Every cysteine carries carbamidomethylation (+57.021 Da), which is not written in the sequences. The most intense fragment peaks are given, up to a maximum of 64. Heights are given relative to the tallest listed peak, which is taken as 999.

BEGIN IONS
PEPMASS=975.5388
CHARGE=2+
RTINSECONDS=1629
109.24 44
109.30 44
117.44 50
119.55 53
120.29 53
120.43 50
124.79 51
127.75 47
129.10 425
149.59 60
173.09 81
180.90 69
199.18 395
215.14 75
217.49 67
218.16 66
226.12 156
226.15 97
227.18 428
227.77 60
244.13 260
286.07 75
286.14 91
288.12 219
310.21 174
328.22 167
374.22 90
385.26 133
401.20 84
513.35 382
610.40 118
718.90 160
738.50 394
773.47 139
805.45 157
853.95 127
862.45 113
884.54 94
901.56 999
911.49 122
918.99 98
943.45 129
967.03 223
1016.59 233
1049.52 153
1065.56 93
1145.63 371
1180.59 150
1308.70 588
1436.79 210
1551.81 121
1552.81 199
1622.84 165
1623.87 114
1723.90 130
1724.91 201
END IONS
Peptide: ILTADKYEDYPKPLRK
Confidence: very high
Could also be: n/a
Modified residues: none; Share of listed intensity explained: 77%; Residues whose order the peaks leave open: P11-K12, P13-K16
Fragment ions:
y4: 513.35
y6: 738.50
y7: 901.56
y8: 1016.59
y9: 1145.63
y10: 1308.70
y11: 1436.79
y11²⁺: 718.90
y12: 1551.81
y13: 1622.84
y14: 1723.90
y14²⁺: 862.45
y15²⁺: 918.99
b2: 227.18
b3: 328.22
b7: 805.45
b9: 1049.52
y1-H2O: 129.10
y7-NH3: 884.54
b3-H2O: 310.21
a2: 199.18
parent-NH3²⁺: 967.03
internal TA: 173.09
internal LT: 215.14
internal PK: 226.15
internal DK: 244.13
internal TAD: 288.12
internal LTAD: 401.20
y12 13C: 1552.81
y14 13C: 1724.91

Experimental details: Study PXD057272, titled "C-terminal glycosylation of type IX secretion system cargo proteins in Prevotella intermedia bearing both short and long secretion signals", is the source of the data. The specimen is from Prevotella intermedia ATCC 25611 = DSM 20706. Conditions of this sample: strain: ATCC 25611; medium: brain-heart infusion and tryptic soy broth with hemin, vitamin K and cysteine; time: 24 h growth. Protease: trypsin. The instrument used was Orbitrap Fusion Lumos.